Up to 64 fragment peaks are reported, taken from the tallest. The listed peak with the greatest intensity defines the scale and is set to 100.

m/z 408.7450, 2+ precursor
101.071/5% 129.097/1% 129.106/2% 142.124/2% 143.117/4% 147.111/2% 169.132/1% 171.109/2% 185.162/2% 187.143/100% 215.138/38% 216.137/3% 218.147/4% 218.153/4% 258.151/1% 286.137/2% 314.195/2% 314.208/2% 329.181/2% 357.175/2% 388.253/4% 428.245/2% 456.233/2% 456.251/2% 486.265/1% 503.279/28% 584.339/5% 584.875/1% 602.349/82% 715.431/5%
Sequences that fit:
#1 TLVDGLAK, probability 0.99
Modified residues: none
Formula: C36H65N9O12
Bond coverage: 7 of 7
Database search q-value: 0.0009
Measured neutral mass: 815.475 Da
Peak identities:
101.071/5%(unassigned) 129.097/1%(unassigned) 129.106/2%(unassigned) 142.124/2%(unassigned) 143.117/4%(int(GL-CO)) 147.111/2%(y1) 169.132/1%(unassigned) 171.109/2%(int(GL)) 185.162/2%(unassigned) 187.143/100%(a2) 215.138/38%(b2) 216.137/3%(unassigned) 218.147/4%(unassigned) 218.153/4%(y2) 258.151/1%(unassigned) 286.137/2%(int(DGL)) 314.195/2%(unassigned) 314.208/2%(b3) 329.181/2%(unassigned) 357.175/2%(int(DGLA)) 388.253/4%(y4) 428.245/2%(unassigned) 456.233/2%(unassigned) 456.251/2%(unassigned) 486.265/1%(b5) 503.279/28%(y5) 584.339/5%(y6-H2O) 584.875/1%(unassigned) 602.349/82%(y6) 715.431/5%(y7)

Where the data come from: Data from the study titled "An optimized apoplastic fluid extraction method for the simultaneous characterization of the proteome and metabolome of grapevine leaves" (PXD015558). organism=Vitis vinifera. Apoplastic fluid from vacuum-infiltrated leaves; proteins precipitated with ammonium acetate in methanol, separated by 1D gel into two fractions, in-gel trypsin digestion; nanoLC425 Eksigent coupled to a TripleTOF 6600, search against NCBI Vitis vinifera. Conditions of this sample: material: leaf apoplastic fluid; extract: apoplastic proteins, methanol/ammonium acetate precipitated, in-gel trypsin digest. Peptides were produced with trypsin as the protease. For these measurements the instrument was TripleTOF 6600.